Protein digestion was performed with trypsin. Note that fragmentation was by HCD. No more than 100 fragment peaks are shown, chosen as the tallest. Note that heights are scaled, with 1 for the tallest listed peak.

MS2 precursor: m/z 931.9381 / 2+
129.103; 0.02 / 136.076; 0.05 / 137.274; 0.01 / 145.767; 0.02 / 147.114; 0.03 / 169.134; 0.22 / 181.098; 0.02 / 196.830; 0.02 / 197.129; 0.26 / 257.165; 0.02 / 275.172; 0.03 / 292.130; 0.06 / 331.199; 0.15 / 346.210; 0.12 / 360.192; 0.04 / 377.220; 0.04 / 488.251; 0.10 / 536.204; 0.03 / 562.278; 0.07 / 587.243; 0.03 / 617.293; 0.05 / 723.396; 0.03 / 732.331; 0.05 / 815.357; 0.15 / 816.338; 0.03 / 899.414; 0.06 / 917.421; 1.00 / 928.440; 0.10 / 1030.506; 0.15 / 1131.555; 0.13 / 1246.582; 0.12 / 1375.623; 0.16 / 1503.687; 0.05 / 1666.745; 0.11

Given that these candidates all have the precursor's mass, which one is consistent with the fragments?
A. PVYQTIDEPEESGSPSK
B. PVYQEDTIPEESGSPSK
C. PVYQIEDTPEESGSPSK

B. The number of matched b and y ions is 10 for A, 14 for B and 10 for C.

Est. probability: 0.99
Labelled peaks: 129.10 is y1-H2O+; 136.08 is imm(Y); 147.11 is y1+; 169.13 is a2+; 197.13 is b2+; 292.13 is int YQ; 331.20 is y3+; 360.19 is b3+; 488.25 is b4+; 562.28 is y6+; 617.29 is b5+; 815.36 is b7-H2O+; 816.34 is b7-NH3+; 899.41 is y9-H2O+; 917.42 is y9+; 928.44 is b8-H2O+; 1030.51 is y10+; 1131.56 is y11+; 1246.58 is y12+; 1375.62 is y13+; 1503.69 is y14+; 1666.75 is y15+